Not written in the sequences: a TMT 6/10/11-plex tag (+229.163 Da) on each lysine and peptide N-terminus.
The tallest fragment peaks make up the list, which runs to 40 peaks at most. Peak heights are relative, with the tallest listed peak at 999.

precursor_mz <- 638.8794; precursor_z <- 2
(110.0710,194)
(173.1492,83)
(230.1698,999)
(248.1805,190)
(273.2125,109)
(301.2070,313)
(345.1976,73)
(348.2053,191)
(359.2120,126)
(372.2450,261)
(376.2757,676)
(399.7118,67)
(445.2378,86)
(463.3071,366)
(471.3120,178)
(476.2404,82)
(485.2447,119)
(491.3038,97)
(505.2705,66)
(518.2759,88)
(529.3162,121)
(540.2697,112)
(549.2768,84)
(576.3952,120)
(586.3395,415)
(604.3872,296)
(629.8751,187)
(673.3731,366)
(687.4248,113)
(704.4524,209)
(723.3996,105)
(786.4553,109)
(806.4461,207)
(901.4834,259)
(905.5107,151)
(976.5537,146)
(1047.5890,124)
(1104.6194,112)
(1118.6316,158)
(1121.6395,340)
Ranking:
1. AAVSDLDK [very high]
Modifications: only the fixed ones; Molecular formula: C50[13C]8H99N11[15N]2O18; Monoisotopic mass: 1275.7440 Da; Precursor mass error: +0.2 ppm; Explained intensity: 54%; Backbone bonds with an ion: 6 of 7; Observed mass: 1275.744 Da
Peak assignments: whole tag at 230.1698, a1 at 273.2125, b1 at 301.2070, b2 at 372.2450, y1 at 376.2757, b3 at 471.3120, y2 at 491.3038, y3 at 604.3872, parent-H2O^2 at 629.8751, b5 at 673.3731, b6 at 786.4553, y5 at 806.4461, b7 at 901.4834, y6 at 905.5107, y7 at 976.5537

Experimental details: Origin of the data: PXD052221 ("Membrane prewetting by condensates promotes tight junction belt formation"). Material from Canis lupus familiaris was analysed. The protease here was trypsin. Acquisition was done on Orbitrap Fusion Lumos.